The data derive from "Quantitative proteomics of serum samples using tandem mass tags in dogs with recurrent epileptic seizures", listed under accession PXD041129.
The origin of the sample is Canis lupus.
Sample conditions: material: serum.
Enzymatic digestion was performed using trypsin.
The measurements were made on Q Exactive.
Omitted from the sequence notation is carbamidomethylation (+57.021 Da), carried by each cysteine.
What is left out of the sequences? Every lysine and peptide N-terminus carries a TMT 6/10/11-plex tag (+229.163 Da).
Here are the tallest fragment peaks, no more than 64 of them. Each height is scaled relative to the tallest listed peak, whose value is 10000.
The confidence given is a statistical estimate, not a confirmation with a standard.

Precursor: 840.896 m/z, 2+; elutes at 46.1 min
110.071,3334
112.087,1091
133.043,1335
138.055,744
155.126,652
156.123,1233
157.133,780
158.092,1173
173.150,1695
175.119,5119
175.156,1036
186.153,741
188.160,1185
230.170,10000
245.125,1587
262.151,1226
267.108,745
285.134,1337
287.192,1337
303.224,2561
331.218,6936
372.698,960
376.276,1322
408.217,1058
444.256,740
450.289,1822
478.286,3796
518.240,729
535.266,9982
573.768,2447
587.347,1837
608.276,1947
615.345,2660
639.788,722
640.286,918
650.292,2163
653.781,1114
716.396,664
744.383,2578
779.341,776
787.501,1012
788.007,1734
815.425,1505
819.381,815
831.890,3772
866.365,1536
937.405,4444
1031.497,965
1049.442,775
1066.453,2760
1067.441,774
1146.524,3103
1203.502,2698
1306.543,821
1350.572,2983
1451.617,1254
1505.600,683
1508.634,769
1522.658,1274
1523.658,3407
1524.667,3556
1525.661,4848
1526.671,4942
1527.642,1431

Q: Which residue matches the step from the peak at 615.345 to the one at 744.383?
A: The observed gap, 129.038, agrees with the residue mass of glutamate (E), 129.043.

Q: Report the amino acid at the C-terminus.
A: R (arginine).

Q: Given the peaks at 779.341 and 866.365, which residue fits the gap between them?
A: With a residue mass of 87.032, serine (S) matches the gap of 87.024.

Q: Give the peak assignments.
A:
y1+ +R 175.119
y2+ +S 262.151
y4+ +CI 535.266
y5+ +D 650.292
y6+ +E 779.341
y7+ +S 866.365
y8+ +A 937.405
y9+ +E 1066.453
y10+ +H 1203.502
y11+ +F 1350.572
b1+ +T 331.218
b2+ +F 478.286
b3+ +H 615.345
b4+ +E 744.383
b5+ +A 815.425
b7+ +SE 1031.497
b8+ +D 1146.524
b8++ 573.768
b9+ +C 1306.543
b9++ 653.781
y1-NH3+ 158.092
y2-NH3+ 245.125
y4-NH3+ 518.240
a1+ 303.224
a2+ 450.289
a3+ 587.347
a4+ 716.396
precursor-H2O++ 831.890
int. HE 267.108
int. FH 285.134
H immonium 110.071
R-NH3 immonium 112.087
C(cam) immonium 133.043
tag ion 230.170

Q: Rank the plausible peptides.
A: TFHEASEDCISR
P(correct): 99%

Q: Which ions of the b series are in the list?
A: b1, b2, b3, b4, b5, b7, b8 and b9.

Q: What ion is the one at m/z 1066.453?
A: The ion y9+ accounts for m/z 1066.453: the last 9 residues (EASEDCISR), charge 1+.